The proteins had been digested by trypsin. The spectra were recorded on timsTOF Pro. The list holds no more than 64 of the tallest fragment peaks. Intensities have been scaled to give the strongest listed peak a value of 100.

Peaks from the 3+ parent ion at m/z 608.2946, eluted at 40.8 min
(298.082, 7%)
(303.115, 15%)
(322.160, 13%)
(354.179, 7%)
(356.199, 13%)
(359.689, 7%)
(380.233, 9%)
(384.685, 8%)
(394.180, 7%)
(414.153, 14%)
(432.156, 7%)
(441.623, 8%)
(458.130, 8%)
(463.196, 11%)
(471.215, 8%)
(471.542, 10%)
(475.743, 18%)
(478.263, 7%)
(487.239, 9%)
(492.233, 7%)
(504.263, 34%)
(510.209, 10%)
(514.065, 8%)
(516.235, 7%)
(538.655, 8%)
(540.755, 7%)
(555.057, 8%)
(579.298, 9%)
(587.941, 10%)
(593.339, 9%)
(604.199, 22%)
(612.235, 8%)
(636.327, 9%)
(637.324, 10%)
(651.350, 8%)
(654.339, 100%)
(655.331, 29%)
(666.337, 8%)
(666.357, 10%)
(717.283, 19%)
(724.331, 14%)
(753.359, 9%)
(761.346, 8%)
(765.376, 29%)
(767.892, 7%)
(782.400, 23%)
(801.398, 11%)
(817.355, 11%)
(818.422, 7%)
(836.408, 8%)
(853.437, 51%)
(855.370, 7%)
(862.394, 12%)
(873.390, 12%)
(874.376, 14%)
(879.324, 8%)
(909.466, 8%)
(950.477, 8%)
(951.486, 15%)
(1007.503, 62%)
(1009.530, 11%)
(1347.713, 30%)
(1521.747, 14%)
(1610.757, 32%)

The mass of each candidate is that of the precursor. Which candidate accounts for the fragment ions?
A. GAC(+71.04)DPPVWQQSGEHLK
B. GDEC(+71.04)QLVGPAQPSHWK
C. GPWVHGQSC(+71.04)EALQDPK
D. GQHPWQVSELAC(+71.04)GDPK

Answer: B

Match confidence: secure, 99%
Fragment ions: 654.339: y5+ | 782.400: y6+ | 853.437: y7+ | 950.477: y8+ | 475.743: y8++ | 1007.503: y9+ | 504.263: y9++ | 1347.713: y12+ | 1521.747: y13+ | 604.199: b5+ | 717.283: b6+ | 873.390: b8+ | 636.327: y5-H2O+ | 765.376: y6-NH3+ | 836.408: y7-NH3+ | 458.130: b4-H2O+ | 855.370: b8-H2O+ | 354.179: int GPAQ | 432.156: int EC(+71.04)Q